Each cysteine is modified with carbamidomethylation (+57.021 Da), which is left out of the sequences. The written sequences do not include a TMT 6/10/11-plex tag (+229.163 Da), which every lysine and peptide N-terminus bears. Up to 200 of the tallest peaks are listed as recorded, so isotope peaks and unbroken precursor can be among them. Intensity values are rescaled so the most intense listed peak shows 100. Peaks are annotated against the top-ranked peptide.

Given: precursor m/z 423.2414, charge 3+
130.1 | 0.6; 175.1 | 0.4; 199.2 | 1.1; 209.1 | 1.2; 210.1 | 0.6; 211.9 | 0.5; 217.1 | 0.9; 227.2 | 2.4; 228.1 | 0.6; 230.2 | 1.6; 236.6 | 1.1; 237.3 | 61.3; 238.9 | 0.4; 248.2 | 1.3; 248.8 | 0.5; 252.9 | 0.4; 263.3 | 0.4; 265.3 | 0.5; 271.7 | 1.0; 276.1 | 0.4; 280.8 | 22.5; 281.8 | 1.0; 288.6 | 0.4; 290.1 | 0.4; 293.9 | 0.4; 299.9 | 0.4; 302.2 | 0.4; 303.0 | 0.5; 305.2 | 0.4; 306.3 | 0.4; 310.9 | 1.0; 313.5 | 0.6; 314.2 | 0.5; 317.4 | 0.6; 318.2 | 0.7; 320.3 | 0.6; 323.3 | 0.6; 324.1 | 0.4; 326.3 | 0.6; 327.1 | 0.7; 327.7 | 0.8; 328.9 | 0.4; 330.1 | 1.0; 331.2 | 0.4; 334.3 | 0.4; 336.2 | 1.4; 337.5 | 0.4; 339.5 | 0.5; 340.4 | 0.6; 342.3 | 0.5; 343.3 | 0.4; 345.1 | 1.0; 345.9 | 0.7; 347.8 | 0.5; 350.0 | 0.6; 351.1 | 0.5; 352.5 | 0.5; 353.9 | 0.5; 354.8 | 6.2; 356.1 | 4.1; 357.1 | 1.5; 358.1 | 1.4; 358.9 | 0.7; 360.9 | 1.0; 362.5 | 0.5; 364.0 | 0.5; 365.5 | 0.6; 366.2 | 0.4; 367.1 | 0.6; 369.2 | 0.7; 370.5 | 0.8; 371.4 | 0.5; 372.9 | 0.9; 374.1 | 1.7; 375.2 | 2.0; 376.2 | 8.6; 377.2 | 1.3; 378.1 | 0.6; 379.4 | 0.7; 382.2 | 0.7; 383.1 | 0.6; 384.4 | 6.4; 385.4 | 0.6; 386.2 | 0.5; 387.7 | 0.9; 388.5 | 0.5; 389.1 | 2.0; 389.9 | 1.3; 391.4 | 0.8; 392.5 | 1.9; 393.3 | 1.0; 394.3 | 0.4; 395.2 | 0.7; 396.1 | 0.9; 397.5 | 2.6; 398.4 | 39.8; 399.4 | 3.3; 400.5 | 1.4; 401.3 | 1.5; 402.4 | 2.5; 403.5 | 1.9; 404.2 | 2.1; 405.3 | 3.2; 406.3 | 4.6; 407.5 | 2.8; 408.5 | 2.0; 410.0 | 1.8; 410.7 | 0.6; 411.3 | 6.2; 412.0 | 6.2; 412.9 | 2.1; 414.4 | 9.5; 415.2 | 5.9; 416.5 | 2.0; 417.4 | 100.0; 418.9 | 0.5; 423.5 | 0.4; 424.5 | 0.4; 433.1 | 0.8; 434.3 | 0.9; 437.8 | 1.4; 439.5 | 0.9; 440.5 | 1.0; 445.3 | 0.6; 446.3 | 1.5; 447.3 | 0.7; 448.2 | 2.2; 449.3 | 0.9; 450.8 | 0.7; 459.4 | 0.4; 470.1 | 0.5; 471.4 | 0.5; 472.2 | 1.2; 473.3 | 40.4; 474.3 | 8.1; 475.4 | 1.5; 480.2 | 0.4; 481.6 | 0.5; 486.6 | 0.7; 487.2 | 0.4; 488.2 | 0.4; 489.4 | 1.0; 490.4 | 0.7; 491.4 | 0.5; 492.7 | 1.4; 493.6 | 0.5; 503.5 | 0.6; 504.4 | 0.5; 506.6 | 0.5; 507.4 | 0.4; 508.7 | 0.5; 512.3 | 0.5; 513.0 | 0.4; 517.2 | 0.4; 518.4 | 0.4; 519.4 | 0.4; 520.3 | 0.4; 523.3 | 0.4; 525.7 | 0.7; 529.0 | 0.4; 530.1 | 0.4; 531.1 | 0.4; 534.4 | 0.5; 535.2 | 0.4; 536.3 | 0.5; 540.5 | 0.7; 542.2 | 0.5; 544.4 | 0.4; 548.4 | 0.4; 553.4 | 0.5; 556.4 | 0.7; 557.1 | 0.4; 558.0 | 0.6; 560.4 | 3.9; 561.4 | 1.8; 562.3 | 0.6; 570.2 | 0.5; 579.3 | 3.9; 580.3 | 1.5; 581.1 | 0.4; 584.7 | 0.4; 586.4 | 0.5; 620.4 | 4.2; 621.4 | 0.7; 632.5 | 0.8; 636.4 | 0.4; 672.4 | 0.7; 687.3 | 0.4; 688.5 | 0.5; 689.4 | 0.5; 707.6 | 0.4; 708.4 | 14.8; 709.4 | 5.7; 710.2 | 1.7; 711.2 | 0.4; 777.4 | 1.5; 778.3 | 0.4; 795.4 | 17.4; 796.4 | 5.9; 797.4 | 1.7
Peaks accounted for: [(376.2, "y1 +K"), (473.3, "y2 +P"), (237.3, "y2++"), (560.4, "y3 +S"), (280.8, "y3++"), (448.2, "b2 +AF"), (579.3, "b3 +M"), (708.4, "b4 +E"), (354.8, "b4++"), (795.4, "b5 +S"), (398.4, "b5++"), (417.4, "p-H2O+++"), (377.2, "y1 iso1"), (449.3, "b2 iso1"), (474.3, "y2 iso1"), (561.4, "y3 iso1"), (580.3, "b3 iso1"), (709.4, "b4 iso1"), (796.4, "b5 iso1")]
Call: AFMESPK (prob. 0.65)

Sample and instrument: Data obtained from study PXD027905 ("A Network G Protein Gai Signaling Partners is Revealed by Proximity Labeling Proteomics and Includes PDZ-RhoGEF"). Taxon: Homo sapiens. The proteins were cleaved with trypsin. MS2 spectra: CID, acquired on Orbitrap Fusion. The fragment scans are low resolution (about ±0.5 m/z).